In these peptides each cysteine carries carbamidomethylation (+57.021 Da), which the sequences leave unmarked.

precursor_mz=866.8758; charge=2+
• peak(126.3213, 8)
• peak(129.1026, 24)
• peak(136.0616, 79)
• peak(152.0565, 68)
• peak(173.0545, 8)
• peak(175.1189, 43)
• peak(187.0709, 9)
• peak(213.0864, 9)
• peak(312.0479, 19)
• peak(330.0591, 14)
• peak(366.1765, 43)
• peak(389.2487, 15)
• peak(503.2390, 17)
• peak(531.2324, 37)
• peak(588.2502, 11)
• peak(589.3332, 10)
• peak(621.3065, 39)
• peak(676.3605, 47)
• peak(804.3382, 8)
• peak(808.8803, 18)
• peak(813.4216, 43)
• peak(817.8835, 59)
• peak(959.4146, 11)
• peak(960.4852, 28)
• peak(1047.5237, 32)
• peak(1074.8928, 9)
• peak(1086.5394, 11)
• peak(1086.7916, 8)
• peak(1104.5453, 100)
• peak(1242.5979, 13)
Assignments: y1 (175.1189) | y3 (389.2487) | y5 (589.3332) | y6 (676.3605) | y7 (813.4216) | y8 (960.4852) | y9 (1047.5237) | y10 (1104.5453) | y11^2+ (621.3065) | y10-H2O (1086.5394) | b5-H3PO4 (531.2324) | b6-H3PO4 (588.2502) | b9-H3PO4 (959.4146) | p-H3PO4^2+ (817.8835)
Potential peptides:
  [-17.0265]-QNS[+79.9663]VHGSFHSAETLR | 99%
Monoisotopic mass: 1731.7366 Da | Error: +0.3 ppm | Matched intensity: 58% | Cleavages seen: 9 of 14 | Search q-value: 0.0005 | Protein: BMP-2-inducible protein kinase (Bmp2k, Q91Z96) | Residues: 1085-1099

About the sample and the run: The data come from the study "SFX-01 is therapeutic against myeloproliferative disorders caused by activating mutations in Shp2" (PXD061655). Source organism: Mus musculus. Experimental condition: material: CD11b+ myeloid bone marrow cells; genotype: Ptpn11 D61G heterozygous; time: 2 h; medium: serum-free medium; extract: TiO2-enriched phosphopeptides. Proteolysis was carried out with trypsin. The peptides were measured on Q Exactive.